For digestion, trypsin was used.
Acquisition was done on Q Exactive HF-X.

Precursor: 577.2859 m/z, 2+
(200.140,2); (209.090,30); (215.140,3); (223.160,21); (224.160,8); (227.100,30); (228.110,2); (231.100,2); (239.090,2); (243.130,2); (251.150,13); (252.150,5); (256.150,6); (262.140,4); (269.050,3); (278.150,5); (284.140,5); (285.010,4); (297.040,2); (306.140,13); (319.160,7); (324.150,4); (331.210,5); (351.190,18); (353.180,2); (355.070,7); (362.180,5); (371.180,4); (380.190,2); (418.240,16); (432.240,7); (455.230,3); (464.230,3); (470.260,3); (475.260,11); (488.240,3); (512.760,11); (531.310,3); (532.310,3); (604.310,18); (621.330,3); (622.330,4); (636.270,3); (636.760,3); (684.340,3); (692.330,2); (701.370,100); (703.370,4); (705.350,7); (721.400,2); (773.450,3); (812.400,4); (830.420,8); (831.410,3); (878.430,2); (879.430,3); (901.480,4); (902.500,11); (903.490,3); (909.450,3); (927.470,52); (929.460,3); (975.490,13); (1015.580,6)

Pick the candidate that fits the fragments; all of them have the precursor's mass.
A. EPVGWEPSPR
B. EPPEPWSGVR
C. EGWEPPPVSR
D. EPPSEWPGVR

B, which is EPPEPWSGVR.

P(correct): 0.99
Annotated peaks: b2-H2O = 209.09, b2 = 227.10, int. PW = 284.14, b3-H2O = 306.14, b3 = 324.15, y3 = 331.21, y6^2+ = 351.19, y4 = 418.24, y8-H2O^2+ = 455.23, y8^2+ = 464.23, y9^2+ = 512.76, y5 = 604.31, y6-NH3 = 684.34, y6 = 701.37, y7-H2O = 812.40, y7 = 830.42, y8-H2O = 909.45, y8 = 927.47